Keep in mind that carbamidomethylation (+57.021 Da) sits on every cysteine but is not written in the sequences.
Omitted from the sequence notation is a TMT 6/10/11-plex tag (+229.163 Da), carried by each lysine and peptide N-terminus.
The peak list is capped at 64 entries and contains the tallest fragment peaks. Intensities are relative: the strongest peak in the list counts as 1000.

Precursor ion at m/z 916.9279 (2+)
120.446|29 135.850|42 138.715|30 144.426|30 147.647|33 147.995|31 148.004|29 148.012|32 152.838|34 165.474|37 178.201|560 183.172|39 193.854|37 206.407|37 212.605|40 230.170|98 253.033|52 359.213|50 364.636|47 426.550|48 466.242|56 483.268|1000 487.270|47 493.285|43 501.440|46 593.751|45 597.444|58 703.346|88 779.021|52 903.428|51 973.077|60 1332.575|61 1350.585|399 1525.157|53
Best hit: EAGSEAESSSADPGPGR (90%)
Modifications: only the fixed ones
Formula: C70[13C]4H118N21[15N]O32
Monoisotopic mass: 1831.8387 Da
Precursor mass error: +1.4 ppm
Share of listed intensity explained: 55%
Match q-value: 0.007
Protein's organism: Mus musculus
Measured neutral mass: 1831.841 Da
Residues whose order the peaks leave open: A2-G3, S4-E5, A6-E7, S8-D12, P13-R17
Marked peaks:
120.446|29[n/a] 135.850|42[n/a] 138.715|30[n/a] 144.426|30[n/a] 147.647|33[n/a] 147.995|31[n/a] 148.004|29[n/a] 148.012|32[n/a] 152.838|34[n/a] 165.474|37[n/a] 178.201|560[n/a] 183.172|39[n/a] 193.854|37[n/a] 206.407|37[n/a] 212.605|40[n/a] 230.170|98[whole tag] 253.033|52[n/a] 359.213|50[b(1)+] 364.636|47[n/a] 426.550|48[n/a] 466.242|56[y(5)-NH3+] 483.268|1000[y(5)+] 487.270|47[b(3)+] 493.285|43[n/a] 501.440|46[n/a] 593.751|45[n/a] 597.444|58[n/a] 703.346|88[b(5)+] 779.021|52[n/a] 903.428|51[b(7)+] 973.077|60[n/a] 1332.575|61[b(12)-H2O+] 1350.585|399[b(12)+] 1525.157|53[n/a]

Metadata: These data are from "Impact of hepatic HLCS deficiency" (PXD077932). organism=Mus musculus. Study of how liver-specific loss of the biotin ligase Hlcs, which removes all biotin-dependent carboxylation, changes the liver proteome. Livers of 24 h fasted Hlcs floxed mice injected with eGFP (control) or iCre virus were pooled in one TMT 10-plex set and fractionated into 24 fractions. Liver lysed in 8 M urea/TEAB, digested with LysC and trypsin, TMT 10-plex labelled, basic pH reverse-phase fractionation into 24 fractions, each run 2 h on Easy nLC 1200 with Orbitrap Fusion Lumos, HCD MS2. Experimental condition: run type: fraction series; material: liver; genotype: Hlcs floxed; time: 24 h fasted; tmt mix: eGFP-injected control and iCre-injected Hlcs liver knockout; fraction: 8. Enzyme used for proteolysis: trypsin. Fragment spectra were generated by HCD and measured on Orbitrap Fusion Lumos.